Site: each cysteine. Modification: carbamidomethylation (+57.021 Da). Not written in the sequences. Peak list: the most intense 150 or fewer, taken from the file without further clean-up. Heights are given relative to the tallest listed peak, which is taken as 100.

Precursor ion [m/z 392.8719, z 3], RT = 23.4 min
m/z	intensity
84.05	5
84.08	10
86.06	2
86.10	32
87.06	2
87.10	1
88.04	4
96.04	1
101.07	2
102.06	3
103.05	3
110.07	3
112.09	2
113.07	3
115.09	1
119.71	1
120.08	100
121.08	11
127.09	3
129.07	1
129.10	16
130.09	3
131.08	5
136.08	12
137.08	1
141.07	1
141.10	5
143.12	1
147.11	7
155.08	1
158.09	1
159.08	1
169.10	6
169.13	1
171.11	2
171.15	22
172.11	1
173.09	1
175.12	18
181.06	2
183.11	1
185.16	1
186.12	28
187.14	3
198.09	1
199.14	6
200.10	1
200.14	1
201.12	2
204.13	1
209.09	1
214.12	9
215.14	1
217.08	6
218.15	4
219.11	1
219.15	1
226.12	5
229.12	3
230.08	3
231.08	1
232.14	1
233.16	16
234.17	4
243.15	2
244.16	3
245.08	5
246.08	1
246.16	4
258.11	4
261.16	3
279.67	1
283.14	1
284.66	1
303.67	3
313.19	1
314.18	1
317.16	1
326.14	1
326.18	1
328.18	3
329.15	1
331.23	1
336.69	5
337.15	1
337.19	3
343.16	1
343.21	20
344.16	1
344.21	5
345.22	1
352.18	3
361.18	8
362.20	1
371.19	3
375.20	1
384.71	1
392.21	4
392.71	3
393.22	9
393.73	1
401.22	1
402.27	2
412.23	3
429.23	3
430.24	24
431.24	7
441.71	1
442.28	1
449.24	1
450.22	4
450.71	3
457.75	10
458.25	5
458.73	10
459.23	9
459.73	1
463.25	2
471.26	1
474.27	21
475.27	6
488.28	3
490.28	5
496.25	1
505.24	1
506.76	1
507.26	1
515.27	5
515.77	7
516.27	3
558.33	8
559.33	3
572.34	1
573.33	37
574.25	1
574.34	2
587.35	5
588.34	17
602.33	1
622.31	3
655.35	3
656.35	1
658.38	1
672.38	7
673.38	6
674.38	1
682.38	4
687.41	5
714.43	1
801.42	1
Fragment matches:
mz,ion
84.05,immonium E-18
84.08,immonium K-17
86.10,immonium L/I
87.06,immonium N
87.10,immonium L/I iso1
88.04,immonium D
102.06,immonium E
112.09,immonium R-17
120.08,immonium F
121.08,immonium F iso1
141.10,int. PA-28
158.09,y1-17
169.10,int. PA
172.11,y3^2+
175.12,y1
201.12,int. LD-28
217.08,int. DE-28
229.12,int. LD
233.16,a2
234.17,a2 iso1
243.15,b2-18
245.08,int. DE
246.08,int. DE iso1
246.16,y2
261.16,b2
279.67,y5^2+
313.19,int. KSP
326.18,y3-17
328.18,y6-17^2+
336.69,y6^2+
337.19,y6^2+ iso1
343.21,y3
344.21,y3 iso1
345.22,y3 iso2
401.22,y7^2+
412.23,y4-18
430.24,y4
431.24,y4 iso1
450.22,y8-17^2+
450.71,y8-17^2+ iso1
458.73,y8^2+
459.23,y8^2+ iso1
459.73,y8^2+ iso2
506.76,y9-17^2+
507.26,y9-17^2+ iso1
515.27,y9^2+
558.33,y5
559.33,y5 iso1
655.35,y6-17
656.35,y6-17 iso1
672.38,y6
801.42,y7
Assignment: FLDENKSPAR [99%]
Molecular formula: C51H81N15O17; Calculated monoisotopic mass: 1175.5935 Da; Error: +0.3 ppm; Matched intensity: 50%; Bonds covered: 9 of 9; Observed mass: 1175.594 Da; Stretches of unproven order: none

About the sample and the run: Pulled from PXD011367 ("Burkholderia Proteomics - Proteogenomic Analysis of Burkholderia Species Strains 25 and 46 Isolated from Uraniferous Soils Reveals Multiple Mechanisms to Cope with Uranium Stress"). Sample from Burkholderia sp. H5.7(2011). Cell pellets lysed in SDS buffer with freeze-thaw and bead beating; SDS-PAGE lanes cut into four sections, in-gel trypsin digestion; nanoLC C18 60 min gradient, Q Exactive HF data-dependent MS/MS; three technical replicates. Sample details: strain: SRS-46; genome: SAMN08567954; material: cells; treatment: uranyl nitrate; dose: 1000 µM uranium; time: 1 day; medium: 4 M medium with 0.04% yeast extract. Protease for the digest: trypsin.